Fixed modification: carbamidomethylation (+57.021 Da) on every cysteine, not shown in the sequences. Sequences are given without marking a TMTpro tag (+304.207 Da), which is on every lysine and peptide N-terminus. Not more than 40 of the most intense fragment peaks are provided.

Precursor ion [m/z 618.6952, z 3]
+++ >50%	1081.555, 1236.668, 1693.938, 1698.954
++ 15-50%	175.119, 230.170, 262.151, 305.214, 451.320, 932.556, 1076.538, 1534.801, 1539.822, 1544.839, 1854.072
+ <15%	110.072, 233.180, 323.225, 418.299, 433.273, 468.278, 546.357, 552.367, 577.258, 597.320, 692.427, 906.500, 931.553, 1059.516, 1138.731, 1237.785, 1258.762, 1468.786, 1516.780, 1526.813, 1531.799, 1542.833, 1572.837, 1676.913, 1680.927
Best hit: YELGRPPANTK (0.90)
PTMs: only the fixed ones; Monoisotopic mass: 1853.0656 Da; Precursor mass error: -1.0 ppm; Intensity explained: 13%; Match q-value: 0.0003; From protein: 40S ribosomal protein S8 (RPS8, A0A9F2N187); Protein positions: 27-37
Ion assignments: 451.320 [y1], 552.367 [y2], 931.553 [y6], 468.278 [b1], 597.320 [b2], 906.500 [b5-NH3], 1854.072 [parent], 305.214 [whole tag]

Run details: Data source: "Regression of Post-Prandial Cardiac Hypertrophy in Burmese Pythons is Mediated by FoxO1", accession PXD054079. The specimen is from Python bivittatus. Sample conditions: material: heart ventricle tissue; mixed: pooled feeding timepoints (TMT multiplex). Proteins were proteolysed with trypsin. MS used: Q Exactive HF-X. Charge deconvolution was applied to those fragments whose charge was readable.